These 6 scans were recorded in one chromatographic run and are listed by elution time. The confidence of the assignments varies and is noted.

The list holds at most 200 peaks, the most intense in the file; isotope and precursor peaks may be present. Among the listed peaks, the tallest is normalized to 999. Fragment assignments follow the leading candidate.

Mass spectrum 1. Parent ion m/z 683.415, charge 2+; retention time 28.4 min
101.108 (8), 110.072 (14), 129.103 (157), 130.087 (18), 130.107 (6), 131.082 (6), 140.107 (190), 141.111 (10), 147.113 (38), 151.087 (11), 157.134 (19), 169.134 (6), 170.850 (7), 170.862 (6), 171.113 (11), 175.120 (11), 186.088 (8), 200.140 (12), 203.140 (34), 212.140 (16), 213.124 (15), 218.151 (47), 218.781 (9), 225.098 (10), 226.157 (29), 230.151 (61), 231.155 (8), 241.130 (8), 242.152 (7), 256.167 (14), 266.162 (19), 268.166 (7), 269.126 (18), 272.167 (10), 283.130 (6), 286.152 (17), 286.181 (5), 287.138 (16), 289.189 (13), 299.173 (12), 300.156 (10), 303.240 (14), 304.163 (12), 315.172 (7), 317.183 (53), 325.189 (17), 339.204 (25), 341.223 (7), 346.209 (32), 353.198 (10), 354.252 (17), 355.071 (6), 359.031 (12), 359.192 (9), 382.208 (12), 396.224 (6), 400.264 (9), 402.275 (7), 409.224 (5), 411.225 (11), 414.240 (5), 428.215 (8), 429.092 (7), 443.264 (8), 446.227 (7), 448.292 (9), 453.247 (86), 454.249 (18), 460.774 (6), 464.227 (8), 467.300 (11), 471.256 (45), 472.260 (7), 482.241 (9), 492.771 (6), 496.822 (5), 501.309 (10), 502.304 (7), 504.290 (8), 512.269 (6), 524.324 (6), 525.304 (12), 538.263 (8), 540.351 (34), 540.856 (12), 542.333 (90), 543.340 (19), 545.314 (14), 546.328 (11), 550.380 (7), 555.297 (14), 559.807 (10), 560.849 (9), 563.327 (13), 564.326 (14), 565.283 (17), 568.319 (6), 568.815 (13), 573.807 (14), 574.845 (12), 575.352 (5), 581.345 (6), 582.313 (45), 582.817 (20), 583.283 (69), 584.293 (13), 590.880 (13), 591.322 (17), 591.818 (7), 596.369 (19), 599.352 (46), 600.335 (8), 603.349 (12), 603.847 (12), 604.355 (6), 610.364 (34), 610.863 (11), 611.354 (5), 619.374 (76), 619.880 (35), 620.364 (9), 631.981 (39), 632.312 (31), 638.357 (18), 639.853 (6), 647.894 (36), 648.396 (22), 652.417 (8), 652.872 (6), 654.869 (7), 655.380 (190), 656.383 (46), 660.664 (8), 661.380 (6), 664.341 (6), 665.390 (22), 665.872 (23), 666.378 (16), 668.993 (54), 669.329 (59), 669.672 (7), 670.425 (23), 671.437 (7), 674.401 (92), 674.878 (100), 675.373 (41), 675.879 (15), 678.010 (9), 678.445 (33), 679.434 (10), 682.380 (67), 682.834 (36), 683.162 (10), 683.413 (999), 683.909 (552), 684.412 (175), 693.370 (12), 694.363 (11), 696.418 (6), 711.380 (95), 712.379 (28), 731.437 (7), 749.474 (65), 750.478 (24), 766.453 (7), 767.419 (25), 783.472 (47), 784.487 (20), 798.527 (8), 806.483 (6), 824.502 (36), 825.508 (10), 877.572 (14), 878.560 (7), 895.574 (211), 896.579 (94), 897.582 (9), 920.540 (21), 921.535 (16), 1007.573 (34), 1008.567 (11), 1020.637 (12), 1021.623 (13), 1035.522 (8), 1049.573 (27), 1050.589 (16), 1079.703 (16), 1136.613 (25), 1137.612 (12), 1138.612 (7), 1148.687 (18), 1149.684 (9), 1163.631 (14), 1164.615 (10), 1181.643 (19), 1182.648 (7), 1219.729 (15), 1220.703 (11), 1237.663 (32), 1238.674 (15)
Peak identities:
m/z 147.113: y1 +K
m/z 218.151: y2 +A
m/z 289.189: y3 +A
m/z 346.209: y4 +G
m/z 542.333: y6 +PV
m/z 670.425: y7 +K
m/z 798.527: y8 +K
m/z 895.574: y9 +P
m/z 448.292: y9(2+)
m/z 1079.703: y10 +K(prop)
m/z 540.351: y10(2+)
m/z 590.880: y11(2+) +T
m/z 647.894: y13(2+) +GG
m/z 186.088: b3 +AGG
m/z 287.138: b4 +T
m/z 471.256: b5 +K(prop)
m/z 568.319: b6 +P
m/z 696.418: b7 +K
m/z 824.502: b8 +K
m/z 1020.637: b10 +PV
m/z 1148.687: b12 +GA
m/z 574.845: b12(2+)
m/z 1219.729: b13 +A
m/z 610.364: b13(2+)
m/z 129.103: y1-H2O
m/z 130.087: y1-NH3
m/z 200.140: y2-H2O
m/z 272.167: y3-NH3
m/z 525.304: y6-NH3
m/z 878.560: y9-NH3
m/z 269.126: b4-H2O
m/z 453.247: b5-H2O
m/z 806.483: b8-H2O
m/z 502.304: b10-NH3(2+)
m/z 443.264: a5
m/z 674.401: precursor-H2O(2+)
m/z 683.413: precursor(2+)
m/z 299.173: internal-VGAA
m/z 325.189: internal-PVGA
m/z 354.252: internal-PKK
m/z 396.224: internal-PVGAA
m/z 101.108: K immonium
m/z 130.107: y1-H2O iso1
m/z 454.249: b5-H2O iso1
m/z 472.260: b5 iso1
m/z 540.856: y10(2+) iso1
m/z 543.340: y6 iso1
m/z 575.352: b12(2+) iso1
m/z 610.863: b13(2+) iso1
m/z 648.396: y13(2+) iso1
m/z 683.909: precursor(2+) iso1
m/z 684.412: precursor(2+) iso2
m/z 825.508: b8 iso1
m/z 896.579: y9 iso1
m/z 897.582: y9 iso2
m/z 1149.684: b12 iso1
Matches:
1. AGGTK(prop)PKKPVGAAK (0.90)
Explained intensity: 52%
Cleavages seen: 11 of 13
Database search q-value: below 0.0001

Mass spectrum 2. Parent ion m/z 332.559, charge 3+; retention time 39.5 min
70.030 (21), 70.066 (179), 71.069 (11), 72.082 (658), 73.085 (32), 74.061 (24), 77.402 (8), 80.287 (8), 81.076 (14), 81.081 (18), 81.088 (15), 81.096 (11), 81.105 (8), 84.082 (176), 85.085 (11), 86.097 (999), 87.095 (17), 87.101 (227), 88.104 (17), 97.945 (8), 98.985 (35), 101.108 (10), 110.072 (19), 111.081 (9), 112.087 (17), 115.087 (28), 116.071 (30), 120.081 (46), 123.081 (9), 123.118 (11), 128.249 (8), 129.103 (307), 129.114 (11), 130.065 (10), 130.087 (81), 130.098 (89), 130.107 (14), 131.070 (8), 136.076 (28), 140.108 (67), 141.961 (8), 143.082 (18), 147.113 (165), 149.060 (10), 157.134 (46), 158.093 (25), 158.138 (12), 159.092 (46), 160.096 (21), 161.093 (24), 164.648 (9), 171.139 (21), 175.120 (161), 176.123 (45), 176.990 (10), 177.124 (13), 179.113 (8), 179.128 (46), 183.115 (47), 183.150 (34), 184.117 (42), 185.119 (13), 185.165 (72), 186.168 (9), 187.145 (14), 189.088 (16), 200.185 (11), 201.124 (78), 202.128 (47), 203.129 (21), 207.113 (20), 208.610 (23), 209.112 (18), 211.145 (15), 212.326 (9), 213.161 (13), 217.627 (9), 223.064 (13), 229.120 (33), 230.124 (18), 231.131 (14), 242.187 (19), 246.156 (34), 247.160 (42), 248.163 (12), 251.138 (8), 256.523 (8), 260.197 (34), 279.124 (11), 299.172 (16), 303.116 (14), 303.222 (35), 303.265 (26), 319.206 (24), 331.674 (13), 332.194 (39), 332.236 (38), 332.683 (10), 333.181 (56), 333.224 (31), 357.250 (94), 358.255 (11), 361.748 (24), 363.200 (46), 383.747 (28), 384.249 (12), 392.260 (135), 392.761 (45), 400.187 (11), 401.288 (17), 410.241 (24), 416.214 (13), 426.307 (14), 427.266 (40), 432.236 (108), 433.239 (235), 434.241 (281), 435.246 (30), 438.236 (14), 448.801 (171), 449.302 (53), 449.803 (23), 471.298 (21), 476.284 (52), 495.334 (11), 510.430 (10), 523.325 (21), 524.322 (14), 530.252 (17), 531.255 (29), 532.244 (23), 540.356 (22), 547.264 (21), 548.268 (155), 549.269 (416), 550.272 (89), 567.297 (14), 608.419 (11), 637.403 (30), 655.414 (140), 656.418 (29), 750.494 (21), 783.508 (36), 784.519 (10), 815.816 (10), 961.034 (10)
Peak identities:
m/z 147.113: y1 +K
m/z 74.061: y1(2+)
m/z 260.197: y2 +L
m/z 357.250: y3 +P
m/z 179.128: y3(2+)
m/z 471.298: y4 +N
m/z 655.414: y5 +K(prop)
m/z 783.508: y6 +K
m/z 392.260: y6(2+)
m/z 448.801: y7(2+) +L
m/z 213.161: b2 +VL
m/z 129.103: y1-H2O
m/z 130.087: y1-NH3
m/z 242.187: y2-H2O
m/z 383.747: y6-NH3(2+)
m/z 185.165: a2
m/z 183.150: internal-PL-CO
m/z 211.145: internal-PL
m/z 299.172: internal-K(prop)N
m/z 426.307: internal-LKK(prop)
m/z 427.266: internal-KK(prop)N
m/z 524.322: internal-KK(prop)NP
m/z 70.066: P immonium
m/z 72.082: V immonium
m/z 84.082: K-NH3 immonium
m/z 86.097: L/I immonium
m/z 101.108: K immonium
m/z 71.069: P immonium iso1
m/z 73.085: V immonium iso1
m/z 85.085: K-NH3 immonium iso1
m/z 87.101: L/I immonium iso1
m/z 88.104: L/I immonium iso2
m/z 186.168: a2 iso1
m/z 358.255: y3 iso1
m/z 384.249: y6-NH3(2+) iso1
m/z 392.761: y6(2+) iso1
m/z 449.302: y7(2+) iso1
m/z 449.803: y7(2+) iso2
m/z 656.418: y5 iso1
Matches:
1. VLKK(prop)NPLK (0.90)
Explained intensity: 52%
Cleavages seen: 7 of 7
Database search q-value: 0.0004

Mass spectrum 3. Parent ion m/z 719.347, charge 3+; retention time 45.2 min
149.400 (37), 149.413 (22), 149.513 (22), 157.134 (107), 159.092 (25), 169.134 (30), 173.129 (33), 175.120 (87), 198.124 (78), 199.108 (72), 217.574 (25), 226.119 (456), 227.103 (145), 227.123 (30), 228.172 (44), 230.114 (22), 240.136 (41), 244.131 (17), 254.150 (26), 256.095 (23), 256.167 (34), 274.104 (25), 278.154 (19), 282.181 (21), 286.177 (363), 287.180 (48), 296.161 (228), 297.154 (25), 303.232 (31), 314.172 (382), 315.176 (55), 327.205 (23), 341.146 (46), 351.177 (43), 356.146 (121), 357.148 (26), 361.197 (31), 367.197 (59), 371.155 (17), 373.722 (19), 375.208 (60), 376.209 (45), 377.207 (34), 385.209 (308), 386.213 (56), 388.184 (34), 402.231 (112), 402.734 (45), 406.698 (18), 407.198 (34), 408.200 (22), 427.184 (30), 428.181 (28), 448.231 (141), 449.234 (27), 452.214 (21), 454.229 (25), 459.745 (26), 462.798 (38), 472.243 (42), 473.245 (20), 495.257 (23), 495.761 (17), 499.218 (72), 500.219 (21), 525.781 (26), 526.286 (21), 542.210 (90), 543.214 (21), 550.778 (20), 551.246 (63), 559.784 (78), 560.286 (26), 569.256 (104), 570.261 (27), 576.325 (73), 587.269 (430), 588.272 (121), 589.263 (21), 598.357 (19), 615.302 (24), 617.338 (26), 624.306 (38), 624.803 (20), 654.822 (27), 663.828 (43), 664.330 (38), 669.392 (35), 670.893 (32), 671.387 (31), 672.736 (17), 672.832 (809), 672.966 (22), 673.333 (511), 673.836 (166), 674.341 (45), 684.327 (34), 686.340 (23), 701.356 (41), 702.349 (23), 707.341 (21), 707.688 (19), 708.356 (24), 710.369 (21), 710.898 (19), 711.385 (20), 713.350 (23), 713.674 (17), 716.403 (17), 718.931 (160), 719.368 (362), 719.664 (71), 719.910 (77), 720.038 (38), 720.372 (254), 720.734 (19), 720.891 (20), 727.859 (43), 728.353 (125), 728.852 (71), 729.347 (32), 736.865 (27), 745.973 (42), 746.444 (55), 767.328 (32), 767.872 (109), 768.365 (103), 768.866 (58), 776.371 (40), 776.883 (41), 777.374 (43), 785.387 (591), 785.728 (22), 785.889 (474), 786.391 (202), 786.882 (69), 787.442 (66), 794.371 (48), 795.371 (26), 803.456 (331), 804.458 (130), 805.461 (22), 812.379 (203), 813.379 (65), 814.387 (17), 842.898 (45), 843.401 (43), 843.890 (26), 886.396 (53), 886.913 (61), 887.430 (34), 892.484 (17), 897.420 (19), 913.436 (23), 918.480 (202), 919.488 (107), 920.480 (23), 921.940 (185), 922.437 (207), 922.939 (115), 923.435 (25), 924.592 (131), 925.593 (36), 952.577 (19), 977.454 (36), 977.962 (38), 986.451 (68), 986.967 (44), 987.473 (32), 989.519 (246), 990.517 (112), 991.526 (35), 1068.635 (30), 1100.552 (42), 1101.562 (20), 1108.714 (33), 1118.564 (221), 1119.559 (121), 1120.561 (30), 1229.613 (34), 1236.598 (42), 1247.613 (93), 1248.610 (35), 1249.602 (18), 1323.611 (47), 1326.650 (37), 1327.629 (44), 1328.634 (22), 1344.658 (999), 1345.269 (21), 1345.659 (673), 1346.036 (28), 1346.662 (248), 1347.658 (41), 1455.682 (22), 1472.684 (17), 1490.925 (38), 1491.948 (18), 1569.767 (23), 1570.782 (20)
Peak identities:
m/z 175.120: y1 +R
m/z 361.197: y2 +W
m/z 448.231: y3 +S
m/z 576.325: y4 +K
m/z 373.722: y6(2+) +GL
m/z 803.456: y7 +G
m/z 402.231: y7(2+)
m/z 918.480: y8 +D
m/z 459.745: y8(2+)
m/z 989.519: y9 +A
m/z 495.257: y9(2+)
m/z 1118.564: y10 +E
m/z 559.784: y10(2+)
m/z 1247.613: y11 +E
m/z 624.306: y11(2+)
m/z 1344.658: y12 +P
m/z 672.832: y12(2+)
m/z 736.865: y13(2+) +Q
m/z 1569.767: y14 +P
m/z 785.387: y14(2+)
m/z 842.898: y15(2+) +D
m/z 921.940: y17(2+) +AS
m/z 986.451: y18(2+) +E
m/z 314.172: b2 +K(prop)E
m/z 385.209: b3 +A
m/z 472.243: b4 +S
m/z 587.269: b5 +D
m/z 684.327: b6 +P
m/z 812.379: b7 +Q
m/z 406.698: b7(2+)
m/z 1100.552: y10-H2O
m/z 550.778: y10-H2O(2+)
m/z 615.302: y11-H2O(2+)
m/z 1326.650: y12-H2O
m/z 1327.629: y12-NH3
m/z 663.828: y12-H2O(2+)
m/z 1455.682: y13-NH3
m/z 727.859: y13-H2O(2+)
m/z 728.353: y13-NH3(2+)
m/z 776.883: y14-NH3(2+)
m/z 977.454: y18-H2O(2+)
m/z 296.161: b2-H2O
m/z 367.197: b3-H2O
m/z 454.229: b4-H2O
m/z 569.256: b5-H2O
m/z 794.371: b7-H2O
m/z 157.134: a1
m/z 286.177: a2
m/z 713.350: precursor-H2O(3+)
m/z 713.674: precursor-NH3(3+)
m/z 198.124: internal-PQ-CO
m/z 199.108: internal-PE-CO
m/z 226.119: internal-PQ
m/z 227.103: internal-PE
m/z 256.095: internal-ASD-H2O
m/z 274.104: internal-ASD
m/z 341.146: internal-DPQ
m/z 356.146: internal-PEE
m/z 371.155: internal-ASDP
m/z 427.184: internal-PEEA
m/z 428.181: internal-SDPQ
m/z 452.214: internal-PQPE
m/z 542.210: internal-PEEAD
m/z 159.092: W immonium
m/z 227.123: internal-PQ iso1
m/z 287.180: a2 iso1
m/z 315.176: b2 iso1
m/z 357.148: internal-PEE iso1
m/z 386.213: b3 iso1
m/z 402.734: y7(2+) iso1
m/z 449.234: y3 iso1
m/z 473.245: b4 iso1
m/z 495.761: y9(2+) iso1
m/z 543.214: internal-PEEAD iso1
m/z 560.286: y10(2+) iso1
m/z 570.261: b5-H2O iso1
m/z 588.272: b5 iso1
m/z 624.803: y11(2+) iso1
m/z 664.330: y12-H2O(2+) iso1
m/z 673.333: y12(2+) iso1
m/z 673.836: y12(2+) iso2
m/z 674.341: y12(2+) iso3
m/z 728.852: y13-NH3(2+) iso1
m/z 729.347: y13-NH3(2+) iso2
m/z 785.889: y14(2+) iso1
m/z 786.391: y14(2+) iso2
m/z 795.371: b7-H2O iso1
m/z 804.458: y7 iso1
m/z 805.461: y7 iso2
m/z 813.379: b7 iso1
m/z 814.387: b7 iso2
m/z 843.401: y15(2+) iso1
m/z 919.488: y8 iso1
m/z 922.437: y17(2+) iso1
m/z 922.939: y17(2+) iso2
m/z 923.435: y17(2+) iso3
m/z 977.962: y18-H2O(2+) iso1
m/z 990.517: y9 iso1
m/z 991.526: y9 iso2
m/z 1101.562: y10-H2O iso1
m/z 1119.559: y10 iso1
m/z 1120.561: y10 iso2
m/z 1248.610: y11 iso1
m/z 1328.634: y12-NH3 iso1
m/z 1345.659: y12 iso1
m/z 1346.662: y12 iso2
m/z 1347.658: y12 iso3
m/z 1570.782: y14 iso1
Matches:
1. K(prop)EASDPQPEEADGGLKSWR (0.70)
2. (prop)-KEASDPQPEEADGGLKSWR (0.20)
Positional isomers that this scan does not fully resolve.

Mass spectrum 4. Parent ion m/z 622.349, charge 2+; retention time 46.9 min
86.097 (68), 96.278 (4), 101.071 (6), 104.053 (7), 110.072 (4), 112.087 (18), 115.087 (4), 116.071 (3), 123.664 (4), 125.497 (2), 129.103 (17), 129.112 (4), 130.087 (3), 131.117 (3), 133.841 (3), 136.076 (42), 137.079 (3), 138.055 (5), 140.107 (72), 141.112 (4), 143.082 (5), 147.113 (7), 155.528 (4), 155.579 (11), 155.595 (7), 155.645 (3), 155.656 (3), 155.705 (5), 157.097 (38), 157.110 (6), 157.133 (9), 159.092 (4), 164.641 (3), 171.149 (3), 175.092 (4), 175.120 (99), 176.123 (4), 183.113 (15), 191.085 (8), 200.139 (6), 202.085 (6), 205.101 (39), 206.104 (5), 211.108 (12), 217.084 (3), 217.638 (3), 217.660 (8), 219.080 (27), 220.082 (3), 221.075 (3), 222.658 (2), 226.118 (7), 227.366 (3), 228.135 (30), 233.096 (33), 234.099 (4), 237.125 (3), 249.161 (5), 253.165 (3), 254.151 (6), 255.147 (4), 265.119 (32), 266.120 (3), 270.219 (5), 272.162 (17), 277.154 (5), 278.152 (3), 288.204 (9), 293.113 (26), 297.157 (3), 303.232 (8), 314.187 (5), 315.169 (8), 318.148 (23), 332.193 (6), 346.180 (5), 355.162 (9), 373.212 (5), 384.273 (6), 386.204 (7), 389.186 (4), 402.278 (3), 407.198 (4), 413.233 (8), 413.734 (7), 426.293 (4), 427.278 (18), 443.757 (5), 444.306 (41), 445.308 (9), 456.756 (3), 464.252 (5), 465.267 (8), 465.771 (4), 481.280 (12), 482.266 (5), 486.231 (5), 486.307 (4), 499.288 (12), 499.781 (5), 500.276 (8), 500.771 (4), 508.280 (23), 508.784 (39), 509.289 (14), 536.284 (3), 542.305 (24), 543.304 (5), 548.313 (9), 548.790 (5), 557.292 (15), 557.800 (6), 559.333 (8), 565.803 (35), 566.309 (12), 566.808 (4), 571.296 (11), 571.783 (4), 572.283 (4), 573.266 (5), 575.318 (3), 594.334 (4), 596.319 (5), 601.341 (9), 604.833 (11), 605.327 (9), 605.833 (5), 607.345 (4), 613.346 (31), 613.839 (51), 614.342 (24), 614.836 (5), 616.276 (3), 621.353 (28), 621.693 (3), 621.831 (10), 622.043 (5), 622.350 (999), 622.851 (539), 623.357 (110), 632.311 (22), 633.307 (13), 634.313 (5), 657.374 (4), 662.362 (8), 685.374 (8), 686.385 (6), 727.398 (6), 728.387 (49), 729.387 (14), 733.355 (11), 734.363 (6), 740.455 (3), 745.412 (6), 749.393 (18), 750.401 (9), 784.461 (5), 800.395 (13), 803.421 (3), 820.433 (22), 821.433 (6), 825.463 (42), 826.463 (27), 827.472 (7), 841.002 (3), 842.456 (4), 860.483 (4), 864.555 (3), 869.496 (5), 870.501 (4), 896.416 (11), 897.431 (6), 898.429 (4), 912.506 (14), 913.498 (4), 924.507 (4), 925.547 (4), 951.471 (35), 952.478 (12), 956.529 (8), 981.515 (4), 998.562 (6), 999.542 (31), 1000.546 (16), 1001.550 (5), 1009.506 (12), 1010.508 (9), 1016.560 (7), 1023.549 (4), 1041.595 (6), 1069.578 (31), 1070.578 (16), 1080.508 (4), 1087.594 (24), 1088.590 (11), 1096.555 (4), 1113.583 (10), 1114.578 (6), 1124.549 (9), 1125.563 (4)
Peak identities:
m/z 175.120: y1 +R
m/z 444.306: y3 +LR
m/z 559.333: y4 +D
m/z 745.412: y5 +W
m/z 373.212: y5(2+)
m/z 465.267: y6(2+) +K(prop)
m/z 1016.560: y7 +S
m/z 508.784: y7(2+)
m/z 565.803: y8(2+) +N
m/z 228.135: b2 +LN
m/z 315.169: b3 +S
m/z 499.288: b4 +K(prop)
m/z 685.374: b5 +W
m/z 800.395: b6 +D
m/z 1069.578: b8 +LR
m/z 157.110: y1-H2O
m/z 426.293: y3-H2O
m/z 427.278: y3-NH3
m/z 542.305: y4-NH3
m/z 727.398: y5-H2O
m/z 728.387: y5-NH3
m/z 912.506: y6-NH3
m/z 456.756: y6-NH3(2+)
m/z 998.562: y7-H2O
m/z 999.542: y7-NH3
m/z 499.781: y7-H2O(2+)
m/z 500.276: y7-NH3(2+)
m/z 1113.583: y8-NH3
m/z 557.292: y8-NH3(2+)
m/z 211.108: b2-NH3
m/z 297.157: b3-H2O
m/z 481.280: b4-H2O
m/z 482.266: b4-NH3
m/z 200.139: a2
m/z 657.374: a5
m/z 613.346: precursor-H2O(2+)
m/z 613.839: precursor-NH3(2+)
m/z 622.350: precursor(2+)
m/z 202.085: internal-NS
m/z 254.151: internal-SK(prop)-H2O
m/z 272.162: internal-SK(prop)
m/z 386.204: internal-NSK(prop)
m/z 571.296: internal-WDLR
m/z 572.283: internal-NSK(prop)W
m/z 573.266: internal-SK(prop)WD
m/z 86.097: L/I immonium
m/z 112.087: R-NH3 immonium
m/z 159.092: W immonium
m/z 176.123: y1 iso1
m/z 445.308: y3 iso1
m/z 465.771: y6(2+) iso1
m/z 509.289: y7(2+) iso1
m/z 543.304: y4-NH3 iso1
m/z 566.309: y8(2+) iso1
m/z 566.808: y8(2+) iso2
m/z 614.342: precursor-NH3(2+) iso1
m/z 622.851: precursor(2+) iso1
m/z 623.357: precursor(2+) iso2
m/z 729.387: y5-NH3 iso1
m/z 1000.546: y7-NH3 iso1
m/z 1001.550: y7-NH3 iso2
m/z 1070.578: b8 iso1
m/z 1114.578: y8-NH3 iso1
Matches:
1. LNSK(prop)WDLRR (0.90)
Explained intensity: 68%
Cleavages seen: 7 of 8
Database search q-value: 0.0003

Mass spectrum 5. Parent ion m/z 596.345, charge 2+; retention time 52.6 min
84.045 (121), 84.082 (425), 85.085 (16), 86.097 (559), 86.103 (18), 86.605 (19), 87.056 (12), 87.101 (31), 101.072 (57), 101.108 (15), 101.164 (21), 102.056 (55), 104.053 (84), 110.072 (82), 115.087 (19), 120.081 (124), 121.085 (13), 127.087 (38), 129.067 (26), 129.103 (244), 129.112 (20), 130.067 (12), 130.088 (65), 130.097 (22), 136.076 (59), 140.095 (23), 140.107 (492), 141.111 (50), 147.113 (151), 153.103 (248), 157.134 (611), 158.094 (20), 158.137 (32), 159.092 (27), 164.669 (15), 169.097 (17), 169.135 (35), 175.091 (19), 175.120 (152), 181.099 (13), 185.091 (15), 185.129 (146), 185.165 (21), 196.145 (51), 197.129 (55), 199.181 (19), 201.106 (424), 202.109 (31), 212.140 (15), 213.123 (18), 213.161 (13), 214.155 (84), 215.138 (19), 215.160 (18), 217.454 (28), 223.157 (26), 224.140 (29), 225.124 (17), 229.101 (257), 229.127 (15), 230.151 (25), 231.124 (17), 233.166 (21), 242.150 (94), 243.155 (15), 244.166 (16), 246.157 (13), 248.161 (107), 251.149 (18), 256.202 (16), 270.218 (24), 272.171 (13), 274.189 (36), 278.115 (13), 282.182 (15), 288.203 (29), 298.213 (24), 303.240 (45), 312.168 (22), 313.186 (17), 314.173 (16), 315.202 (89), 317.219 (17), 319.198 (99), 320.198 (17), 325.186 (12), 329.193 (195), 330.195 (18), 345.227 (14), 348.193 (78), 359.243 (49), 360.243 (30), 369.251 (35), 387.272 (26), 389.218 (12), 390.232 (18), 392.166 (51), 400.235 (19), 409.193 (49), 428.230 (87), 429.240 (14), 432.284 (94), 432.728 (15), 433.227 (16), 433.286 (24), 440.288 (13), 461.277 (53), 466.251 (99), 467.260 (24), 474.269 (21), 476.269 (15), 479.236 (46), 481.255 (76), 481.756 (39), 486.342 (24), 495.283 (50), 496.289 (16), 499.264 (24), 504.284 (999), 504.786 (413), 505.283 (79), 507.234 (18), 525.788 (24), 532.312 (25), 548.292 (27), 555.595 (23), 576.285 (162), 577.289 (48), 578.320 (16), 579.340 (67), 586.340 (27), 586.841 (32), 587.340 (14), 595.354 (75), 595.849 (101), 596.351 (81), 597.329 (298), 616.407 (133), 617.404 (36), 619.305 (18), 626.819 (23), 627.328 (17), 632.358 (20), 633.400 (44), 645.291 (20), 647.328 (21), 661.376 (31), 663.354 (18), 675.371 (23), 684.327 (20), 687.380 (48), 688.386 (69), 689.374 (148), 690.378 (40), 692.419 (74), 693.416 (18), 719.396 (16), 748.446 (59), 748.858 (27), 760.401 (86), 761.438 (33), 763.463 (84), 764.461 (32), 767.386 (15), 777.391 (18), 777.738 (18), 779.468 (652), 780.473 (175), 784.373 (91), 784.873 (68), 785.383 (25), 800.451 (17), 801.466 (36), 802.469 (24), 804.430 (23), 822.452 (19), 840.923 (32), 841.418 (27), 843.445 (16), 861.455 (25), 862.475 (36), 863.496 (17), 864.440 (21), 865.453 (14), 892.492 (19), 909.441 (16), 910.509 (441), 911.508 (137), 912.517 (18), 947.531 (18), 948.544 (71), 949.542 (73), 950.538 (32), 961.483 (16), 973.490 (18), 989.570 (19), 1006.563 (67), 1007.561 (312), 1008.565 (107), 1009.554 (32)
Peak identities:
m/z 175.120: y1 +R
m/z 329.193: y3 +PG
m/z 466.251: y4 +H
m/z 579.340: y5 +L
m/z 692.419: y6 +L
m/z 763.463: y7 +A
m/z 949.542: y8 +W
m/z 1006.563: y9 +G
m/z 242.150: b2 +K(prop)G
m/z 428.230: b3 +W
m/z 499.264: b4 +A
m/z 158.094: y1-NH3
m/z 312.168: y3-NH3
m/z 224.140: b2-H2O
m/z 225.124: b2-NH3
m/z 481.255: b4-H2O
m/z 157.134: a1
m/z 214.155: a2
m/z 400.235: a3
m/z 586.841: precursor-H2O(2+)
m/z 298.213: internal-ALL
m/z 86.097: L/I immonium
m/z 110.072: H immonium
m/z 129.112: R immonium
m/z 159.092: W immonium
m/z 158.137: a1 iso1
m/z 215.160: a2 iso1
m/z 243.155: b2 iso1
m/z 330.195: y3 iso1
m/z 587.340: precursor-H2O(2+) iso1
m/z 693.416: y6 iso1
m/z 764.461: y7 iso1
m/z 950.538: y8 iso1
m/z 1007.561: y9 iso1
m/z 1008.565: y9 iso2
Matches:
1. K(prop)GWALLHPGR isolated at M+1 (0.75)

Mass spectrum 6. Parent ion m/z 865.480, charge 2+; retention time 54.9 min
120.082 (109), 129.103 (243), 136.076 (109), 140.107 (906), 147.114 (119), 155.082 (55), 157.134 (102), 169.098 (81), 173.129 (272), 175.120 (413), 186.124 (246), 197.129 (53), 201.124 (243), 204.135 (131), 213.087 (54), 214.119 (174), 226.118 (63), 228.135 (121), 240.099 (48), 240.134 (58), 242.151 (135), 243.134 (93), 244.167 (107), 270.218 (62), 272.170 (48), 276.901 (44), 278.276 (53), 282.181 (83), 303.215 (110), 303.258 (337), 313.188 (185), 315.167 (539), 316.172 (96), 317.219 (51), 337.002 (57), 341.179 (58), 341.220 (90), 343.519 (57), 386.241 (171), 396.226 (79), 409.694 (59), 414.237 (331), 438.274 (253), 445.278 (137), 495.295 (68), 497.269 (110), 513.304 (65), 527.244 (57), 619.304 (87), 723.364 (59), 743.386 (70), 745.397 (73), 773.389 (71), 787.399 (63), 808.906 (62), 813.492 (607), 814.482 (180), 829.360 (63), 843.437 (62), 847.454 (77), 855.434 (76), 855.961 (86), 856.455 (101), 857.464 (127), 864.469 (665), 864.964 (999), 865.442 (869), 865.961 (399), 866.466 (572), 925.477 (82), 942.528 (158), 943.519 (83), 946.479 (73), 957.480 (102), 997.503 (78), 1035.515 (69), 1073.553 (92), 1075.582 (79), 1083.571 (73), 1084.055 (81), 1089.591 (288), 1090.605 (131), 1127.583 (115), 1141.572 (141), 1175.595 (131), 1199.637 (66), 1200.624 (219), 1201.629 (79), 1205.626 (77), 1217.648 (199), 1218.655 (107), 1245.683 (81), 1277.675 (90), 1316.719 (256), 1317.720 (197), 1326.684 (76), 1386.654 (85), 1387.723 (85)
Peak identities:
m/z 147.114: y1 +K
m/z 204.135: y2 +G
m/z 317.219: y3 +I
m/z 445.278: y5 +GA
m/z 813.492: y8 +PSK(prop)
m/z 942.528: y9 +E
m/z 1089.591: y10 +F
m/z 1217.648: y11 +Q
m/z 1316.719: y12 +V
m/z 201.124: b2 +TV
m/z 315.167: b3 +N
m/z 414.237: b4 +V
m/z 513.304: b5 +V
m/z 129.103: y1-H2O
m/z 186.124: y2-H2O
m/z 1199.637: y11-H2O
m/z 1200.624: y11-NH3
m/z 396.226: b4-H2O
m/z 495.295: b5-H2O
m/z 997.503: b9-NH3
m/z 173.129: a2
m/z 386.241: a4
m/z 242.151: internal-GAI
m/z 313.188: internal-VNV
m/z 120.082: F immonium
m/z 316.172: b3 iso1
m/z 1201.629: y11-NH3 iso1
m/z 1218.655: y11 iso1
m/z 1317.720: y12 iso1
Matches:
1. TVNVVQFEPSK(prop)GAIGK (0.90)
Explained intensity: 34%
Cleavages seen: 11 of 15
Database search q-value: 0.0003

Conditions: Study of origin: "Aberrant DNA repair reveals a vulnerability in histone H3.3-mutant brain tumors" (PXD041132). In terms of species, the sample is from Homo sapiens. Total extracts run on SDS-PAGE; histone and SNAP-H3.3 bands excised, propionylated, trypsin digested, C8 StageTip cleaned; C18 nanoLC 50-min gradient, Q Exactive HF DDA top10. Experimental condition: strain: U2OS; material: cells (histone gel bands from total extract). Enzymatic digestion was performed using trypsin. Spectra were acquired by HCD fragmentation; the instrument was Q Exactive HF.